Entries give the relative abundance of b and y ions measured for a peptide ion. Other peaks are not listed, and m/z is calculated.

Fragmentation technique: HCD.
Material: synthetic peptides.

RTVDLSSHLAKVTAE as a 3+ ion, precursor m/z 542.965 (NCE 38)
148.060 [68] <y1>
219.098 [38] <y2>
320.145 [6] <y3>
336.687 [1] <b6++>
357.224 [9] <b3>
419.214 [2] <y4>
448.733 [92] <b8++>
472.251 [100] <b4>
478.264 [2] <y9++>
505.275 [50] <b9++>
540.793 [54] <b10++>
547.309 [8] <y5>
578.322 [2] <y11++>
585.336 [21] <b5>
604.841 [20] <b11++>
618.346 [20] <y6>
654.375 [27] <b12++>
672.367 [21] <b6>
704.899 [5] <b13++>
740.418 [2] <b14++>
759.400 [74] <b7>
868.489 [6] <y8>
896.458 [17] <b8>
955.521 [1] <y9>
1009.543 [6] <b9>
1080.580 [8] <b10>

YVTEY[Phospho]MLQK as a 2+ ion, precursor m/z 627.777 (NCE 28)
147.113 [5] <y1>
263.139 [23] <b2>
275.171 [4] <y2>
364.187 [3] <b3>
388.255 [4] <y3>
496.712 [13] <y7++>
519.296 [4] <y4>
546.246 [2] <y8++>
762.326 [15] <y5>
891.368 [13] <y6>
992.416 [100] <y7>
1091.484 [7] <y8>

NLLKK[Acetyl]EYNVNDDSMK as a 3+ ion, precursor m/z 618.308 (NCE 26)
147.113 [5] <y1>
228.134 [29] <b2>
278.153 [3] <y2>
341.218 [8] <b3>
365.185 [3] <y3>
466.266 [4] <b7++>
480.212 [10] <y4>
523.287 [13] <b8++>
572.822 [13] <b9++>
595.239 [11] <y5>
709.282 [79] <y6>
756.854 [26] <y12++>
768.461 [20] <b6>
808.351 [41] <y7>
813.396 [100] <y13++>
922.393 [28] <y8>
931.525 [8] <b7>
1045.568 [5] <b8>
1085.457 [4] <y9>
1214.499 [3] <y10>
1384.605 [8] <y11>

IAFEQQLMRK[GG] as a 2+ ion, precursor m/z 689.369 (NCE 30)
185.128 [53] <b2>
261.156 [23] <y1>
332.197 [23] <b3>
417.257 [40] <y2>
459.253 [10] <y6++>
461.239 [13] <b4>
523.774 [8] <y7++>
548.297 [63] <y3>
589.298 [13] <b5>
597.308 [45] <y8++>
632.827 [25] <y9++>
661.381 [62] <y4>
717.357 [11] <b6>
789.440 [85] <y5>
830.441 [5] <b7>
917.499 [100] <y6>
1046.541 [81] <y7>
1117.582 [16] <b9>
1193.609 [57] <y8>
1264.647 [25] <y9>

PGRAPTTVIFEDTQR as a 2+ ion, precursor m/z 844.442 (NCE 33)
175.119 [35] <y1>
311.183 [34] <b3>
382.220 [18] <b4>
404.225 [100] <y3>
519.252 [13] <y4>
780.436 [12] <b8>
795.363 [11] <y6>
893.520 [16] <b9>
908.447 [14] <y7>
1169.631 [15] <b11>
1284.658 [80] <b12>
1306.664 [51] <y11>
1377.701 [39] <y12>

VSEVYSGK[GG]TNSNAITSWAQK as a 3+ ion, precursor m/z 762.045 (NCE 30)
147.113 [14] <y1>
187.108 [29] <b2>
275.171 [14] <y2>
316.150 [75] <b3>
346.208 [30] <y3>
415.219 [21] <b4>
532.288 [23] <y4>
578.282 [7] <b5>
619.320 [35] <y5>
720.367 [100] <y6>
726.342 [5] <b13++>
781.900 [10] <y13++>
810.410 [23] <y14++>
833.452 [48] <y7>
853.926 [30] <y15++>
904.489 [29] <y8>
935.458 [45] <y16++>
964.473 [5] <b8>
984.992 [14] <y17++>
1018.532 [21] <y9>
1049.514 [6] <y18++>
1093.030 [9] <y19++>
1105.564 [21] <y10>
1219.607 [19] <y11>
1320.654 [23] <y12>

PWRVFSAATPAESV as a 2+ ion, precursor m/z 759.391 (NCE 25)
118.086 [3] <y1>
205.118 [18] <y2>
284.139 [1] <b2>
334.161 [6] <y3>
440.240 [3] <b3>
458.245 [3] <b8++>
502.251 [83] <y5>
508.769 [8] <b9++>
539.309 [2] <b4>
557.296 [5] <b10++>
592.814 [16] <b11++>
603.298 [14] <y6>
657.336 [41] <b12++>
686.377 [8] <b5>
700.852 [23] <b13++>
745.373 [1] <y8>
773.409 [3] <b6>
832.405 [2] <y9>
844.446 [7] <b7>
915.484 [23] <b8>
1016.531 [100] <b9>
1184.621 [14] <b11>
1234.643 [2] <y12>
1313.664 [12] <b12>

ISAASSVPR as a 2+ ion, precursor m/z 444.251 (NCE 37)
175.119 [11] <y1>
201.123 [19] <b2>
272.172 [31] <y2>
371.240 [8] <y3>
458.272 [22] <y4>
545.304 [61] <y5>
616.341 [52] <y6>
687.378 [75] <y7>
774.410 [100] <y8>